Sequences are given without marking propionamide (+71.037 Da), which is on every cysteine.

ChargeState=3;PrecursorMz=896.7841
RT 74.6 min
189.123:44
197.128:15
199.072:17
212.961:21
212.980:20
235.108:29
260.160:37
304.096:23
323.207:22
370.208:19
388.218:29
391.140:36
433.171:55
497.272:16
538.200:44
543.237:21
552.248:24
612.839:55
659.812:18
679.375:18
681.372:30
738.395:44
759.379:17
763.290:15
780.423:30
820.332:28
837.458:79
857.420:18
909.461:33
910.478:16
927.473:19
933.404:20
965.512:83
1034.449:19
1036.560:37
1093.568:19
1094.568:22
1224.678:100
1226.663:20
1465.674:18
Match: FSCEPAGGLTSLTEPPKGPGFGVQAGL
Match confidence: high
PTMs: only the fixed ones
Calculated monoisotopic mass: 2687.3265 Da
Intensity explained: 41%
Protein: NADH dehydrogenase [ubiquinone] flavoprotein 2, mitochondrial (NDUFV2, P04394)
Organism: Bos taurus
Precursor neutral mass: 2687.330 Da
Matched peaks: 1224.678 [y13], 612.839 [y13++], 538.200 [b4], 189.123 [y2], 260.160 [y3], 391.140 [b3-H2O], 388.218 [y4], 235.108 [b2], 820.332 [b8], 323.207 [internal-PPK], 933.404 [b9], 370.208 [y4-H2O], 1034.449 [b10], 497.272 [internal-PAGGLT]

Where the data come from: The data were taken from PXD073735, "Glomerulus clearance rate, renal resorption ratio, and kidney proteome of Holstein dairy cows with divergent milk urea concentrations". Organism: Bos taurus. Conditions of this sample: strain: German Holstein; material: kidney cortex and medulla; medium: total mixed ration, 15% crude protein. enzyme=trypsin. MS/MS acquired on Q Exactive HF.